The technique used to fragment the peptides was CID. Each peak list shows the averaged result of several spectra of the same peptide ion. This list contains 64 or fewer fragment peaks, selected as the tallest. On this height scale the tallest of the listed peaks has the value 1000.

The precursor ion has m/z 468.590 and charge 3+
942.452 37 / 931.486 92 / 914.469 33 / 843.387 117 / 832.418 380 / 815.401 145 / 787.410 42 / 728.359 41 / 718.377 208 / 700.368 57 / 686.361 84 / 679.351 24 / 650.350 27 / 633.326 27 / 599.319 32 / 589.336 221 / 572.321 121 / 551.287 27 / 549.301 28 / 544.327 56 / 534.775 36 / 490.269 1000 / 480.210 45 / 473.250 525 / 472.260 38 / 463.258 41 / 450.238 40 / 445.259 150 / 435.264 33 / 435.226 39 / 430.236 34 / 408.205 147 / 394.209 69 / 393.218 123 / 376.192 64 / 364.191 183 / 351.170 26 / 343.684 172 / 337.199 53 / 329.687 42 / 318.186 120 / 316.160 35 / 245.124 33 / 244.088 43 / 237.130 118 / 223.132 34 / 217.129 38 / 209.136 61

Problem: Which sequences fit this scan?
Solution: HVVHVNEVPFAR
Estimated confidence: very high, 99%
Could also be: nothing close

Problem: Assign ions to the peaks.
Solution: 393.218 [y3], 490.269 [y4], 589.336 [y5], 718.377 [y6], 832.418 [y7], 931.486 [y8], 534.775 [y9^2], 237.130 [b2], 473.250 [b4], 572.321 [b5], 686.361 [b6], 343.684 [b6^2], 815.401 [b7], 408.205 [b7^2], 914.469 [b8], 376.192 [y3-NH3], 472.260 [y4-H2O], 700.368 [y6-H2O], 318.186 [b3-H2O], 209.136 [a2], 445.259 [a4], 544.327 [a5], 787.410 [a7], 217.129 [internal-PF-CO], 244.088 [internal-NE], 245.124 [internal-PF], 316.160 [internal-PFA], 351.170 [internal-HVN], 435.264 [internal-VVHV], 450.238 [internal-VHVN], 480.210 [internal-HVNE]

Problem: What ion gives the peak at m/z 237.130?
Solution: The signal at m/z 237.130 corresponds to b2, namely the first 2 residues (HV), charge 1+.

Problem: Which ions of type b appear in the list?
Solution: b2, b4, b5, b6, b7 and b8.

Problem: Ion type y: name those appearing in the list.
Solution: y3, y4, y5, y6, y7, y8 and y9.